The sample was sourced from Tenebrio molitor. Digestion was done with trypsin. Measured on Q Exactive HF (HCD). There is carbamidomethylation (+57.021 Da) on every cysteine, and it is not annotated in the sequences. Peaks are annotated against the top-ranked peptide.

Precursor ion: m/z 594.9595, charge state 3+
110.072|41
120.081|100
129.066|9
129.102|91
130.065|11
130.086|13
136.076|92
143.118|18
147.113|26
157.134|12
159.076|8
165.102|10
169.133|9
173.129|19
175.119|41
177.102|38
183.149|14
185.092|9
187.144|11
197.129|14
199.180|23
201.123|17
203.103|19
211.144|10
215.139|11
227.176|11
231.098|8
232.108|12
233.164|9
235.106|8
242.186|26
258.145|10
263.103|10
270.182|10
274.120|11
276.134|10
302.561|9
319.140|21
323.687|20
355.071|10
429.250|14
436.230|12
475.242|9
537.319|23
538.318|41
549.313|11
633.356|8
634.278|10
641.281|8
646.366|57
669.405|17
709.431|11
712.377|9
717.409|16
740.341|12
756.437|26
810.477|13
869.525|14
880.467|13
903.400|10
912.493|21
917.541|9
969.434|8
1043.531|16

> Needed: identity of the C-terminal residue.
Arginine [R].

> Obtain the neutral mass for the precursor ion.
Neutral mass: 1781.857 Da; formula: (m/z − 1.00728) × 3.

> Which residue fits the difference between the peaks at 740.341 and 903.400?
Between the peaks lies a gap of 163.059, matching tyrosine (Y), for which the residue mass is 163.063.

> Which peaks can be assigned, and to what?
120.081	Imm-F
136.076	Imm-Y
646.366	y(5)+
110.072	Imm-H
175.119	y(1)+
323.687	y(5)++
203.103	a(2)+
1043.531	y(8)+
717.409	y(6)+
880.467	y(7)+
740.341	b(6)+
436.230	y(3)+
549.313	y(4)+
903.400	b(7)+
231.098	b(2)+

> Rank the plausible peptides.
TELCHVYYAPLNFR (0.99)